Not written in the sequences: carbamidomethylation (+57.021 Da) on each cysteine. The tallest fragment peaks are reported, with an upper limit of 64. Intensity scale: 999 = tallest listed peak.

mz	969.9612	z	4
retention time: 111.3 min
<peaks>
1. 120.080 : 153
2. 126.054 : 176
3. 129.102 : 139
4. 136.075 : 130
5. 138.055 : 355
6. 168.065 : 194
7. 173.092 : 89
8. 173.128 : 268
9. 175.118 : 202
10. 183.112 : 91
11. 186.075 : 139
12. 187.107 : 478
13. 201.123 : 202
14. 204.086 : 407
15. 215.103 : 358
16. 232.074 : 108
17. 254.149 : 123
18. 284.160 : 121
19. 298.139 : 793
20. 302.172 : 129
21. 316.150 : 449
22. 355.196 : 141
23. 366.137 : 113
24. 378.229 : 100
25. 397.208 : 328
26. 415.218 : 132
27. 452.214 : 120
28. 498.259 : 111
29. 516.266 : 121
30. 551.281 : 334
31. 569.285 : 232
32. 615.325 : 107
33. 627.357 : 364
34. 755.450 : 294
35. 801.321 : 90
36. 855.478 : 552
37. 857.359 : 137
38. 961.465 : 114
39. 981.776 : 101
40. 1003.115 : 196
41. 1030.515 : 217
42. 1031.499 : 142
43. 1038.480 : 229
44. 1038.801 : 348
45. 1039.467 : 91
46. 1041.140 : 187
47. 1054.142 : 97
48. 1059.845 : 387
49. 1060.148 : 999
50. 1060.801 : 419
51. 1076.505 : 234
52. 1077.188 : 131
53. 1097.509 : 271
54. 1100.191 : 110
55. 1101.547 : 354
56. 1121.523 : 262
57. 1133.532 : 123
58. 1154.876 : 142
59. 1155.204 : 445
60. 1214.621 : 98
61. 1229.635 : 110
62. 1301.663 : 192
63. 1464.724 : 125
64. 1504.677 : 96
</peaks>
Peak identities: 175.118 y1, 627.357 y5, 755.450 y6, 378.229 y6^2, 1030.515 y8, 1101.547 y9, 551.281 y9^2, 1214.621 y10, 1301.663 y11, 1464.724 y12, 1097.509 y28^3, 1154.876 y30^3, 215.103 b2, 316.150 b3, 415.218 b4, 516.266 b5, 1003.115 b27^3, 298.139 b3-18, 397.208 b4-18, 498.259 b5-18, 569.285 b6-18, 187.107 a2, 173.092 internal TA, 173.128 internal VT-28, 183.112 internal VT-18, 201.123 internal VT, 232.074 internal AC, 284.160 internal TVT-18, 302.172 internal TVT, 120.080 immonium F, 136.075 immonium Y, 1155.204 y30^3 M+1
Sequence: DVTVTAIGIGDM[Oxidation]FHETHESENLYSIACDKPQQVR
Match confidence: 0.90
PTMs: oxidation on M12 | Molecular formula: C165H258N46O58S2 | Calculated mass: 3875.8095 Da | Mass error: +1.6 ppm | Share of listed intensity explained: 52% | Cleavages seen: 14 of 33 | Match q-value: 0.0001 | Neutral mass: 3875.816 Da

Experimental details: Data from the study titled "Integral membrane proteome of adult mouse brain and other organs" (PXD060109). The material is from Mus musculus. Conditions of this sample: genotype: wild type; material: bladder; extract: integral membrane fraction (carbonate-extracted); time: adult. The protease used was trypsin.